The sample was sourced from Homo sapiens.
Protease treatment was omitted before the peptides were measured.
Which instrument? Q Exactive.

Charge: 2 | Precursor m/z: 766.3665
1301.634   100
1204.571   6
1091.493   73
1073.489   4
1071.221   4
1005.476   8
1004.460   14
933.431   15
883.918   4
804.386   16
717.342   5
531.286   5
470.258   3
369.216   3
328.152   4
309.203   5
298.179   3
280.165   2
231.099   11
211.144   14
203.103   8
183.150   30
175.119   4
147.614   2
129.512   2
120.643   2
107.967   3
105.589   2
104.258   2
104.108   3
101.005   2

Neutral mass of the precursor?
Applying (m/z − 1.00728) × 2 yields 1530.718 Da.

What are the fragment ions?
175.119: y1
183.150: internal PI-CO
203.103: a2
211.144: internal PI
231.099: b2
280.165: internal PIS-H2O
298.179: internal PIS
328.152: b3
369.216: internal PISA
531.286: y4
717.342: y6
804.386: y7
933.431: y8
1004.460: y9
1073.489: y10-H2O
1091.493: y10
1204.571: y11
1301.634: y12

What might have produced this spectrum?
1. TEPISAESGEQVER (confidence 0.99)

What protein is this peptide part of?
Apolipoprotein L1 (APOL1, O14791), residues 307 to 320.